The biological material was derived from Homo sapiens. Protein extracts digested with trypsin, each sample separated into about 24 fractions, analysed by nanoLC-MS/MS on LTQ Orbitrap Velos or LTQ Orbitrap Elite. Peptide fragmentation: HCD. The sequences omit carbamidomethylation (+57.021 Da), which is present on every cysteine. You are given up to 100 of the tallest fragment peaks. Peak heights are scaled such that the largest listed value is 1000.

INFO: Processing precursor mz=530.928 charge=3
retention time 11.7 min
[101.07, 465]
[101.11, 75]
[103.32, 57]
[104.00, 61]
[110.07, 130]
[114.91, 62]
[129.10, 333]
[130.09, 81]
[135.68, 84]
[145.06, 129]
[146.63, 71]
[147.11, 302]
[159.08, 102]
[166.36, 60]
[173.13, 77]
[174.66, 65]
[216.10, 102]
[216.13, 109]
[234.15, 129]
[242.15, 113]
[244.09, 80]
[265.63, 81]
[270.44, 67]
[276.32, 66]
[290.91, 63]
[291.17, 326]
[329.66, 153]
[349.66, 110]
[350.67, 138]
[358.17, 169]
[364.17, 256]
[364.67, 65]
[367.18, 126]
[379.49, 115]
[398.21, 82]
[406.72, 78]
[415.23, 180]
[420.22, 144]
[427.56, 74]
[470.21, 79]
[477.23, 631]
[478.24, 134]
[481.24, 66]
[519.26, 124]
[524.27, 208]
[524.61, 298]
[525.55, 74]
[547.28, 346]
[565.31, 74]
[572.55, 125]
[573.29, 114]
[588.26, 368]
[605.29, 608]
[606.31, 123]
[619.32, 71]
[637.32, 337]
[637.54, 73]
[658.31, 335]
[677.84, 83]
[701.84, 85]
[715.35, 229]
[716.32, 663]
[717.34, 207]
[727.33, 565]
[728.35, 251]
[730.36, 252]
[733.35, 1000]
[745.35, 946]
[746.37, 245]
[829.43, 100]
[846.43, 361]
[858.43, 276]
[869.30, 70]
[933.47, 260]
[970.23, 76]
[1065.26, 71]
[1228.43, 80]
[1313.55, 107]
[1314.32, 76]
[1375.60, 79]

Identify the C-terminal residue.
K, that is, lysine.

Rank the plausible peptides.
1. KTGGADQSLQQGEGSK - very high, 99%

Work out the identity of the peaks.
147.11 = y1+ | 234.15 = y2+ | 291.17 = y3+ | 477.23 = y5+ | 605.29 = y6+ | 733.35 = y7+ | 367.18 = y7++ | 846.43 = y8+ | 933.47 = y9+ | 415.23 = b5+ | 265.63 = b6++ | 658.31 = b7+ | 329.66 = b7++ | 745.35 = b8+ | 858.43 = b9+ | 129.10 = y1-H2O+ | 130.09 = y1-NH3+ | 216.13 = y2-H2O+ | 588.26 = y6-NH3+ | 715.35 = y7-H2O+ | 716.32 = y7-NH3+ | 358.17 = y7-H2O++ | 398.21 = b5-NH3+ | 727.33 = b8-H2O+ | 364.17 = b8-H2O++ | 364.67 = b8-NH3++ | 101.11 = a1+ | 145.06 = GS internal | 159.08 = TG internal | 216.10 = QS internal | 242.15 = LQ internal | 244.09 = DQ internal | 101.07 = Q immonium

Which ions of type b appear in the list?
b5, b6, b7, b8 and b9.

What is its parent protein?
Signal recognition particle 19 kDa protein (SRP19, P09132), residues 121 to 136.

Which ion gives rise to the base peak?
m/z 733.35 represents y7+, namely the last 7 residues (QQGEGSK), charge 1+.